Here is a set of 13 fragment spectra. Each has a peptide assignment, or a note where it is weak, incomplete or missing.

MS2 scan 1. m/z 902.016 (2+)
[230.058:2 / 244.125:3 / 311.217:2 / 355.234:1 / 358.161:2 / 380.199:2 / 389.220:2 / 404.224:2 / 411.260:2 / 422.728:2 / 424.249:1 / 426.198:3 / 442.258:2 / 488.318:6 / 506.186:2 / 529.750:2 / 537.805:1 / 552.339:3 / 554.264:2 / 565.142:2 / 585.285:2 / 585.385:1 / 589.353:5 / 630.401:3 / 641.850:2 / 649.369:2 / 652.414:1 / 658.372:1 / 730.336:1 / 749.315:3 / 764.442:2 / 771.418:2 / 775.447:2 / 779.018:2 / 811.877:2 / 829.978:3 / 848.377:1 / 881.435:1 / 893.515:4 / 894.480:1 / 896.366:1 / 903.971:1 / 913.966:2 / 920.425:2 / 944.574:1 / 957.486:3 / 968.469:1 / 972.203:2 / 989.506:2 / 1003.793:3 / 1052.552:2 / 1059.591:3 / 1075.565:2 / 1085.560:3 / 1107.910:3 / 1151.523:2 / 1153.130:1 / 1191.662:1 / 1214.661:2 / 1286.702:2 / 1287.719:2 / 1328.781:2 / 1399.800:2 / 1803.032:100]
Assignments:
y5+	589.353
y8+	944.574
y9+	1059.591
y11+	1286.702
y12+	1399.800
y13++	764.442
b3+	404.224
b5+	630.401
b10+	1214.661
b11++	658.372
y2-H2O+	244.125
b11-H2O++	649.369
parent-NH3++	893.515
parent+	1803.032
First choice: KFQILNDEIITILDK
How sure: 90%
Chemical formula: C83H139N19O25
Calculated monoisotopic mass: 1802.0190 Da
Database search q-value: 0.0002
Protein match: Cytoplasmic FMR1-interacting protein 1 (CYFIP1, Q7L576)
Precursor neutral mass: 1802.017 Da

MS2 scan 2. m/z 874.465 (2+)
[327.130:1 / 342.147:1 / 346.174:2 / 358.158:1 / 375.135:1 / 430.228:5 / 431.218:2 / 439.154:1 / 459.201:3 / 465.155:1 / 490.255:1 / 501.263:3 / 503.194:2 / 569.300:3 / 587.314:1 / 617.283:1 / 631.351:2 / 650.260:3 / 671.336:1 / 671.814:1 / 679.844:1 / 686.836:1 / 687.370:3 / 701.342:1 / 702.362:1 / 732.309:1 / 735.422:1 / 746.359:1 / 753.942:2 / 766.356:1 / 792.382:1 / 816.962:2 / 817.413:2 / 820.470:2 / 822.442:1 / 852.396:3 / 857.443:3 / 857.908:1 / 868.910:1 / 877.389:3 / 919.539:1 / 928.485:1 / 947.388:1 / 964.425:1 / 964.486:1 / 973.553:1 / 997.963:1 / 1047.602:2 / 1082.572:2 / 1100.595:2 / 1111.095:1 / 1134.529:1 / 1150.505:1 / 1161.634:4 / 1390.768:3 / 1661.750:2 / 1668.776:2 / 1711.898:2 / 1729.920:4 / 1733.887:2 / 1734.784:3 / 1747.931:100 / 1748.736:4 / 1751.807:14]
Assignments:
y7+	820.470
y8+	919.539
y9+	1047.602
y10+	1161.634
y12+	1390.768
y14++	816.962
b3+	358.158
b4+	459.201
b5+	587.314
b6+	701.342
b8+	928.485
y12-NH3++	687.370
b5-H2O+	569.300
b12-NH3++	686.836
a4+	431.218
First choice: DELTKNQVSLTC[+57.0215]LVK
How sure: 90%
Chemical formula: C74H130N20O26S
Calculated monoisotopic mass: 1746.9186 Da
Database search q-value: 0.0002
Precursor neutral mass: 1746.915 Da

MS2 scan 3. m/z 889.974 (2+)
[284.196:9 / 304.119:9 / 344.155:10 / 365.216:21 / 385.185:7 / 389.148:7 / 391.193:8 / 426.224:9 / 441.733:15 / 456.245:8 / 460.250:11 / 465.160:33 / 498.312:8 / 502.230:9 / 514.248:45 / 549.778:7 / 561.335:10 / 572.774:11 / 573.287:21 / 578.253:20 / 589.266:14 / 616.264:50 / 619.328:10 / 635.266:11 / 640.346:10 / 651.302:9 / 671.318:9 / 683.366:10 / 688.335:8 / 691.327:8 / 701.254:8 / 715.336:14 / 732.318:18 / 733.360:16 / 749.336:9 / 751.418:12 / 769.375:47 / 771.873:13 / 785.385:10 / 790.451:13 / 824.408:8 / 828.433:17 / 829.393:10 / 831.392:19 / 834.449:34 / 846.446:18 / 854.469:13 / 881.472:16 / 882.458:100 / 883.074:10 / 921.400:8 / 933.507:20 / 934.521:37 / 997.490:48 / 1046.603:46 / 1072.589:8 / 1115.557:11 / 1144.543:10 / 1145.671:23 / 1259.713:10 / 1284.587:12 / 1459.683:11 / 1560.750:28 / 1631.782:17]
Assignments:
y3+	365.216
y8+	834.449
y9+	933.507
y10+	1046.603
y11+	1145.671
y12+	1259.713
b7+	733.360
b8+	846.446
b4-H2O+	389.148
b5-H2O+	502.230
b6-H2O+	616.264
b7-H2O+	715.336
b8-H2O+	828.433
b8-NH3+	829.393
parent-NH3++	881.472
First choice: EYGGLNVLVNNAAVAFK
How sure: 90%
Chemical formula: C81H127N21O24
Calculated monoisotopic mass: 1777.9363 Da
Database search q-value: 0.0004
Protein match: Carbonyl reductase [NADPH] 3 (CBR3, O75828)
Precursor neutral mass: 1777.933 Da

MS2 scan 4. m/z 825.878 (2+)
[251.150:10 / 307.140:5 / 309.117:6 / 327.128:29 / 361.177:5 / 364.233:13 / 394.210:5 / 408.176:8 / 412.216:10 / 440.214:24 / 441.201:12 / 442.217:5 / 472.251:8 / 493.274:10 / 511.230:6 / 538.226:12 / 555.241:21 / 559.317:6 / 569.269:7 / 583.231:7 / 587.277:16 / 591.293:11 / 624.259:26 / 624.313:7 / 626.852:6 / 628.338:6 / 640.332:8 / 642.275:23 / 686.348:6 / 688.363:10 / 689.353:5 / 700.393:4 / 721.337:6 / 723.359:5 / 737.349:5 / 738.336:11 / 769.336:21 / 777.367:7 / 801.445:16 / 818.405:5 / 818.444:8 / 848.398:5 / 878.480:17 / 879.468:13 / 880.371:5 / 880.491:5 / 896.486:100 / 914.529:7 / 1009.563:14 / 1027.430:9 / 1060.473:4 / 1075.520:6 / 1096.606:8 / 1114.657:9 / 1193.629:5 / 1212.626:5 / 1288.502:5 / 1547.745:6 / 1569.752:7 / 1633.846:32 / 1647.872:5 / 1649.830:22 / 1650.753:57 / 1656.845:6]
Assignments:
y2+	307.140
y5+	591.293
y7+	880.371
y8+	1027.430
y12++	769.336
b2+	251.150
b3+	364.233
b4+	493.274
b5+	624.313
b8+	1060.473
First choice: LHLEMFC[+57.0215]EGQVC[+57.0215]K
How sure: 90%
Chemical formula: C70H111N19O21S3
Calculated monoisotopic mass: 1649.7364 Da
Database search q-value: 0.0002
Protein match: Retinoid-binding protein 7 (RBP7, Q96R05)
Precursor neutral mass: 1649.741 Da

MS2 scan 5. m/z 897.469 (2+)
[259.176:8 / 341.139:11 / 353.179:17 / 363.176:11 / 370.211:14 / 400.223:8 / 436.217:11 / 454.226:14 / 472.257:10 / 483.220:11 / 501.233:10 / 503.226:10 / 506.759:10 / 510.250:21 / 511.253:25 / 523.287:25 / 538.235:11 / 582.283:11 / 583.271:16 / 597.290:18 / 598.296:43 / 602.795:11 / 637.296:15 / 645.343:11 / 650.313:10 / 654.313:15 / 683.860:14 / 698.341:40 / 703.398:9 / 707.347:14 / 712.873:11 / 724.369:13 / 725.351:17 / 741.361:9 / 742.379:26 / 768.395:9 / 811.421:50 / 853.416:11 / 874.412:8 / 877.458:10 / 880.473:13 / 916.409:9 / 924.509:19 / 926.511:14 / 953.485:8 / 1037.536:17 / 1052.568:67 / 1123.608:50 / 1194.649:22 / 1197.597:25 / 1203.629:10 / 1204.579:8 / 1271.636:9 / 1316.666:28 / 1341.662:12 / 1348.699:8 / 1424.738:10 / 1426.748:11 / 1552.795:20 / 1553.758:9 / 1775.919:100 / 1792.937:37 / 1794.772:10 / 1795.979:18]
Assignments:
y5+	597.290
y6+	698.341
y7+	811.421
y8+	924.509
y9+	1052.568
y10+	1123.608
y11+	1194.649
y13+	1424.738
y13++	712.873
y14+	1552.795
b3+	370.211
b7+	742.379
y14-NH3++	768.395
b5-NH3+	583.271
b6-NH3+	654.313
b7-H2O+	724.369
b7-NH3+	725.351
b8-NH3+	853.416
First choice: QIQTEAAQLLTSFSEK
How sure: 99%
Chemical formula: C78H128N20O28
Calculated monoisotopic mass: 1792.9207 Da
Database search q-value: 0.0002
Protein match: Regulator of microtubule dynamics protein 1 (RMDN1, Q96DB5)
Precursor neutral mass: 1792.923 Da

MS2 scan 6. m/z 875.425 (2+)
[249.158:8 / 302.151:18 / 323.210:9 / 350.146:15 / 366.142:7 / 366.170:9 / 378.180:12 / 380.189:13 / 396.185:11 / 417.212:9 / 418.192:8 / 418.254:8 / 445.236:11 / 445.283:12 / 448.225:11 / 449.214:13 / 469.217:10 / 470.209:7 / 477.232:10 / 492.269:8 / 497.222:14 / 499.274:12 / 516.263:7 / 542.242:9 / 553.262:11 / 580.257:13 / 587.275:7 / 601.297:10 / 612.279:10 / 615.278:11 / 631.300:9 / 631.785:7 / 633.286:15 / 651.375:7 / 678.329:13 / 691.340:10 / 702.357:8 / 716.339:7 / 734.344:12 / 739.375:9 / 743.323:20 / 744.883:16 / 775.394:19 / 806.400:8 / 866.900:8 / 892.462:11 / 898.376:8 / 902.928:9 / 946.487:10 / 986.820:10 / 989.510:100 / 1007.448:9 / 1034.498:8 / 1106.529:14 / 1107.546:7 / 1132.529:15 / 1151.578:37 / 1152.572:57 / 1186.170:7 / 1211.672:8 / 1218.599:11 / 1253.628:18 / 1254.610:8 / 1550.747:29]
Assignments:
y3+	448.225
y5+	678.329
y7+	892.462
y8+	989.510
y9+	1152.572
y10+	1253.628
b4+	497.222
b5-H2O+	580.257
b6-H2O+	743.323
parent-NH3++	866.900
First choice: MAFFTYPTLTEIC[+57.0215]R
How sure: 90%
Chemical formula: C80H120N18O22S2
Calculated monoisotopic mass: 1748.8266 Da
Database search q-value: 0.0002
Protein match: Importin-11 (IPO11, Q9UI26)
Precursor neutral mass: 1748.835 Da

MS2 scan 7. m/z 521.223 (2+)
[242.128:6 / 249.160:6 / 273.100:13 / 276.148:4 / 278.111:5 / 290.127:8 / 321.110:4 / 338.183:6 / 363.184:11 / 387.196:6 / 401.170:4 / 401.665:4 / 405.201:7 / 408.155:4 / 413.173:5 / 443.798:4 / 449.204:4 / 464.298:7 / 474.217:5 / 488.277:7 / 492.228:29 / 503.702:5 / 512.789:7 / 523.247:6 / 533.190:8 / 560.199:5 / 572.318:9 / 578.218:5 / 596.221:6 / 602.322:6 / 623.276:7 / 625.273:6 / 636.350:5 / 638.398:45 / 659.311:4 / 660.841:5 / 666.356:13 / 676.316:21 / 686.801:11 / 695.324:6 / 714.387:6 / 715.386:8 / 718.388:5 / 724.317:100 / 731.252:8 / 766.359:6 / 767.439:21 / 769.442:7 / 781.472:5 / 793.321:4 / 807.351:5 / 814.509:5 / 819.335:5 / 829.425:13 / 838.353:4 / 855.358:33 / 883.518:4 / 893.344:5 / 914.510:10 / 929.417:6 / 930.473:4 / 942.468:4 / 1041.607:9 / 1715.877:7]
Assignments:
y3+	363.184
y4+	492.228
y5+	623.276
y6+	724.317
y7+	855.358
y4-H2O+	474.217
a2+	290.127
First choice: WMTMESEK
How sure: 99%
Chemical formula: C44H68N10O15S2
Calculated monoisotopic mass: 1040.4307 Da
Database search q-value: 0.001
Protein match: Protein prune homolog 2 (PRUNE2, Q8WUY3)
Precursor neutral mass: 1040.431 Da

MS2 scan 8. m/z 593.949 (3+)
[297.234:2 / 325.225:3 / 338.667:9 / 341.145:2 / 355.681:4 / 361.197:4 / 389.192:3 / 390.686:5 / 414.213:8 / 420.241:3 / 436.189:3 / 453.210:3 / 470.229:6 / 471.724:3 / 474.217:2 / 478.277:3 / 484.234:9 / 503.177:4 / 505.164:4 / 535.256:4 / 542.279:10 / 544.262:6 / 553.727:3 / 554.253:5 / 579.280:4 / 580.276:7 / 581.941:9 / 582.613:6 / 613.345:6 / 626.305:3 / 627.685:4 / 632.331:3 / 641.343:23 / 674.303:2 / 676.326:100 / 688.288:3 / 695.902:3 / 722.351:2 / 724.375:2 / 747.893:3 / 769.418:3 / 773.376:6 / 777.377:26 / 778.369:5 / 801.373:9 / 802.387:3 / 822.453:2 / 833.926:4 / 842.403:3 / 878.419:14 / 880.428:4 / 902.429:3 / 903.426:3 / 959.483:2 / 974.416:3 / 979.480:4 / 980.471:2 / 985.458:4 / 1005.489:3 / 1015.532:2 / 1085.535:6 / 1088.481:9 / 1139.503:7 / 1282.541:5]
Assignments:
y4+	579.280
y5+	676.326
y5++	338.667
y6+	777.377
y6++	389.192
y7+	878.419
y8+	979.480
y9+	1139.503
b3+	414.213
b4+	542.279
b5+	641.343
b6+	801.373
b7+	902.429
b8-H2O+	985.458
a5+	613.345
a6+	773.376
internal-HIQV	478.277
First choice: YHIQVC[+57.0215]TTTPC[+57.0215]MLR
How sure: 99%
Chemical formula: C75H122N22O22S3
Calculated monoisotopic mass: 1778.8266 Da
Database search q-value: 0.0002
Protein match: NADH dehydrogenase [ubiquinone] flavoprotein 2, mitochondrial (NDUFV2, P19404)
Precursor neutral mass: 1778.825 Da

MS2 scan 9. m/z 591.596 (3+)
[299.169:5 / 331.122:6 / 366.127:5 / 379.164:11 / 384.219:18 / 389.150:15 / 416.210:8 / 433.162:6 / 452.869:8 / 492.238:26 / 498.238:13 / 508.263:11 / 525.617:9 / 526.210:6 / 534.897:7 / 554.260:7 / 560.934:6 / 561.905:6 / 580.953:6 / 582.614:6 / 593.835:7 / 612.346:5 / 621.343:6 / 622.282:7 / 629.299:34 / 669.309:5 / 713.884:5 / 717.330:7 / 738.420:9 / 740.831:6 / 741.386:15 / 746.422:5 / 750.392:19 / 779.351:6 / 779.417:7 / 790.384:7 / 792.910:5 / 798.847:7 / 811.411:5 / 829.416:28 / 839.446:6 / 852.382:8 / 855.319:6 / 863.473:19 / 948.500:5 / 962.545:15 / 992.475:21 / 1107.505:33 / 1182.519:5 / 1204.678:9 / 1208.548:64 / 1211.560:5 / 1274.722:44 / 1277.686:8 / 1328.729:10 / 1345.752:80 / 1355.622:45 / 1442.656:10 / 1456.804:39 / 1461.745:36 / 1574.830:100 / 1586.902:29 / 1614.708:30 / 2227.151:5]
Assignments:
b9+	1107.505
b9++	554.260
b10+	1208.548
b11++	669.309
First choice: SLDDKPYKC[+57.0215]TEC[+57.0215]EK
How sure: 55%
Precursor neutral mass: 1771.766 Da

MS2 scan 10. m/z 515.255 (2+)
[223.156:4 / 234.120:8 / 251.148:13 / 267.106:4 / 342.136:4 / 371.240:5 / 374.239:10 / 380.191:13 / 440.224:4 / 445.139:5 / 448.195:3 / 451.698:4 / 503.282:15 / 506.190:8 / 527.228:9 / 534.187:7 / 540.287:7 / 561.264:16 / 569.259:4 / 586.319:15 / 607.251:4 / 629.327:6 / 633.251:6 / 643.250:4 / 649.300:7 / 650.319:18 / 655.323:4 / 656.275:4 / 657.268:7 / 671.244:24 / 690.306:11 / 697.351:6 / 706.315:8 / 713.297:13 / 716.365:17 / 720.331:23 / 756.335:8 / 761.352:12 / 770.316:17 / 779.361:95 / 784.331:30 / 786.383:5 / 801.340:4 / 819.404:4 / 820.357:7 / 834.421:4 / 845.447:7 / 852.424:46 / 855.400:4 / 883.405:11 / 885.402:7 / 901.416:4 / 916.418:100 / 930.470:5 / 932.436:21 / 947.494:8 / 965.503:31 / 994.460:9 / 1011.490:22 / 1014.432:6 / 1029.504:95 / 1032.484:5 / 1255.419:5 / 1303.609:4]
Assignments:
y4+	374.239
y5+	503.282
y6+	650.319
y7+	779.361
y8+	916.418
b2+	251.148
b3+	380.191
b4+	527.228
b5+	656.275
b6+	713.297
b7+	784.331
b8+	883.405
y6-CH4SO+	586.319
y7-H2O+	761.352
y8-CH4SO+	852.424
b7-CH4SO+	720.331
b8-CH4SO+	819.404
a2+	223.156
a7+	756.335
a8+	855.400
parent+	1029.504
First choice: LHEM[+15.9949]EGAVK
How sure: 99%
Chemical formula: C43H72N12O15S
Calculated monoisotopic mass: 1028.4961 Da
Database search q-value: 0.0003
Protein match: Myosin-11 (MYH11, P35749)
Precursor neutral mass: 1028.495 Da

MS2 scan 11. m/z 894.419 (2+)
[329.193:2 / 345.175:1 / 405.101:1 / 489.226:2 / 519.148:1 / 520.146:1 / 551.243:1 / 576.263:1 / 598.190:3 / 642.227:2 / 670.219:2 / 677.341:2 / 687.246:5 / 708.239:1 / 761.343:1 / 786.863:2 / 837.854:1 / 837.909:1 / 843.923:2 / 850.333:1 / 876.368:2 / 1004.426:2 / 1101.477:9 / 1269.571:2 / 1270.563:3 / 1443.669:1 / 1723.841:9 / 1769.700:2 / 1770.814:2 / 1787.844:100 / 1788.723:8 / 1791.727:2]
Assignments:
y5+	677.341
y13+	1443.669
y14++	786.863
b3+	345.175
parent+	1787.844
First choice: SKEESSGTPAHQM[+15.9949]NLR
How sure: 60%
Precursor neutral mass: 1786.823 Da

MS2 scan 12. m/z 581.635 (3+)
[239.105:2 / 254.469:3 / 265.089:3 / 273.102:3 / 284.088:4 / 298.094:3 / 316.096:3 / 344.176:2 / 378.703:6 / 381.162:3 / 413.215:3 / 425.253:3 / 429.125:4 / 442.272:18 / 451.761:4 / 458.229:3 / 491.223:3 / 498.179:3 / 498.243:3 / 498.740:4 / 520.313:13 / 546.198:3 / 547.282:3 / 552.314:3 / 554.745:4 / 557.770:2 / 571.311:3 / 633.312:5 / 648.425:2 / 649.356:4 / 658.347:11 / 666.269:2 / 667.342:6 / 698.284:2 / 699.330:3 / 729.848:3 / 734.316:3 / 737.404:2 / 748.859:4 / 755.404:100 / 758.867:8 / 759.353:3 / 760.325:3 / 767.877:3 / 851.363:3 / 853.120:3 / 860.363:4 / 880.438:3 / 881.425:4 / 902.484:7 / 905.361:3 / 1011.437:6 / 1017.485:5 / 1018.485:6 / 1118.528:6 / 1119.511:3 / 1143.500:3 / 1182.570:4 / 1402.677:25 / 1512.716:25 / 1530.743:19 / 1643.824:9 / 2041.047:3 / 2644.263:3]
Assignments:
y4+	520.313
y5+	649.356
y8+	1017.485
y9+	1118.528
y12+	1402.677
y13+	1530.743
y14+	1643.824
y13-H2O+	1512.716
internal-LQGN	413.215
internal-HC[+57.0215]AE	498.179
y8+ iso1	1018.485
First choice: VLQGNITHC[+57.0215]AEPYIK
How sure: 99%
Chemical formula: C77H123N21O23S
Calculated monoisotopic mass: 1741.8821 Da
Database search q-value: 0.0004
Protein match: Dedicator of cytokinesis protein 11 (DOCK11, Q5JSL3)
Precursor neutral mass: 1741.883 Da

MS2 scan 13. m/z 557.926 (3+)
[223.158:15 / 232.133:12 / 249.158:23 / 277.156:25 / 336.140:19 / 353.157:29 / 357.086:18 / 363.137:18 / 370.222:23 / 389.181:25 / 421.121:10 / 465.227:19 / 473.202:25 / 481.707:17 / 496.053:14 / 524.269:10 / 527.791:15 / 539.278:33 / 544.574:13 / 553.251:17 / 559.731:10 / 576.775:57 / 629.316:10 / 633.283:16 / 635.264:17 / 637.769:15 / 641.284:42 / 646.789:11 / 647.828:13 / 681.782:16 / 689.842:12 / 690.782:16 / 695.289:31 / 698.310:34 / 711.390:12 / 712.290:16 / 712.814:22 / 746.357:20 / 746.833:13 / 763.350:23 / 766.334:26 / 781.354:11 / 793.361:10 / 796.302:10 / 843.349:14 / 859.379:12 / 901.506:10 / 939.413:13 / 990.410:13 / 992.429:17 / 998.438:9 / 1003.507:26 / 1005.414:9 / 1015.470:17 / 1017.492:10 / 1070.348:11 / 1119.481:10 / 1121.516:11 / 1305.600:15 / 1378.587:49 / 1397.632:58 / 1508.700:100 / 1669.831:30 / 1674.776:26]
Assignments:
y6+	781.354
y8+	1015.470
y9++	576.775
y10++	641.284
y11++	698.310
y12+	1508.700
b2+	277.156
b9+	1119.481
y3-NH3+	389.181
y8-NH3+	998.438
y11-NH3+	1378.587
a2+	249.158
First choice: YINEHSFNNFQMK
How sure: 99%
Chemical formula: C75H106N20O22S
Calculated monoisotopic mass: 1670.7511 Da
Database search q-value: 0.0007
Protein match: Adenylate cyclase type 5 (ADCY5, O95622)
Precursor neutral mass: 1670.756 Da

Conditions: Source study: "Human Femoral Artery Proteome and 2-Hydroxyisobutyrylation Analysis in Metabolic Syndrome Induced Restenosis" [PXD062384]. This one is from Homo sapiens. Tissue ground in liquid nitrogen, lysed in Triton X-100 buffer with protease inhibitors, acetone precipitated, trypsin digested, reduced and alkylated, desalted on Strata X SPE; Khib peptide enrichment for the modification analysis; timsTOF Pro LC-MS/MS. enzyme=trypsin. Instrument of acquisition: timsTOF Pro. Where isotope peaks gave a fragment's charge, it was converted to its singly charged m/z.